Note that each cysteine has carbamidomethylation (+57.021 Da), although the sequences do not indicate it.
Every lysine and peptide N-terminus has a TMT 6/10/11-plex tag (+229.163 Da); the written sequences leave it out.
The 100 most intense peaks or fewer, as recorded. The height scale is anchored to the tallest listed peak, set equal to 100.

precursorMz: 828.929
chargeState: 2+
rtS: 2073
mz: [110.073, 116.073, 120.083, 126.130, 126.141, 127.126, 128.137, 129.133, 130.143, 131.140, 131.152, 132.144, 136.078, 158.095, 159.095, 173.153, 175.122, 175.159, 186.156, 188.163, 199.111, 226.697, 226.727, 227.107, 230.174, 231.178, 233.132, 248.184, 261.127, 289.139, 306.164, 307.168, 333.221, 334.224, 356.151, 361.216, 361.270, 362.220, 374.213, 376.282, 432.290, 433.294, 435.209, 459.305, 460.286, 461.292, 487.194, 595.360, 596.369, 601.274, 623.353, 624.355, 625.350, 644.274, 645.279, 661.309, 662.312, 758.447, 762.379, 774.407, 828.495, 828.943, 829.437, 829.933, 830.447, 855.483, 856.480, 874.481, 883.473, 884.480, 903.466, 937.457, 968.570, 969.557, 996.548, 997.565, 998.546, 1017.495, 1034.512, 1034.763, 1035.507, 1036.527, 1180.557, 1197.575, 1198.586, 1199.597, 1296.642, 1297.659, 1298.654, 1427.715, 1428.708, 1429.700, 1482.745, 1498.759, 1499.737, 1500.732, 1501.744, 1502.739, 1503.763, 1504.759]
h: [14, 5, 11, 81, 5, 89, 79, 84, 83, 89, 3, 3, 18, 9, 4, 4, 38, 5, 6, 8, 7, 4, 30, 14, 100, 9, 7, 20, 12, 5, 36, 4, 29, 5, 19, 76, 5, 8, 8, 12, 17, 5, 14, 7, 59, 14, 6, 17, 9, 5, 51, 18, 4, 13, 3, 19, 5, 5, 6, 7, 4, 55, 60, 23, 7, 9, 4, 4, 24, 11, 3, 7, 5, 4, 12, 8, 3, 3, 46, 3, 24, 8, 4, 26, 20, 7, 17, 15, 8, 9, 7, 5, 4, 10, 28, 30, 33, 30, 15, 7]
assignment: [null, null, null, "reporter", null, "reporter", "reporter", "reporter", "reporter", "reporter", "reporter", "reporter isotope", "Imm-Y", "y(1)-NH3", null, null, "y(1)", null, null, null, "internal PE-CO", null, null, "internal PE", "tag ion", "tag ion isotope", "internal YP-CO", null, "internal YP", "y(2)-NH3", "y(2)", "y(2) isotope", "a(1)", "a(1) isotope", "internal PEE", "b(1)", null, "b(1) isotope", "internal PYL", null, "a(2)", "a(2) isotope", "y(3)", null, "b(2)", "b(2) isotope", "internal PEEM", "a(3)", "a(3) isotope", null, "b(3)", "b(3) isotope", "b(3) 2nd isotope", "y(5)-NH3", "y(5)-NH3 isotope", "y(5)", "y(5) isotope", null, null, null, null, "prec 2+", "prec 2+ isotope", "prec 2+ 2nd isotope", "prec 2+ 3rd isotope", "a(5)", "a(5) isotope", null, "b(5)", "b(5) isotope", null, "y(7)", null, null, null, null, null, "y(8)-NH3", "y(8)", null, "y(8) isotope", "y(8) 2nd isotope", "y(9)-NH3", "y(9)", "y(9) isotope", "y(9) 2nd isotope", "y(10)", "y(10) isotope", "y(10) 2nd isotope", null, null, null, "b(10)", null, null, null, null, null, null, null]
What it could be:
  MVYPYLPEEMR (99%)
Modified residues: only the fixed ones
Matched intensity: 80%
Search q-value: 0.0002
Precursor neutral mass: 1655.843 Da
Residues whose order the peaks leave open: P7-E8

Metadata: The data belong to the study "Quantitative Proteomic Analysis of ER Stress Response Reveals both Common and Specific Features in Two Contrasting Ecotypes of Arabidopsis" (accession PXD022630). Derived from Arabidopsis thaliana. Experimental condition: material: whole seedlings. Protease used: trypsin. Note that the data were acquired on Q Exactive with HCD fragmentation.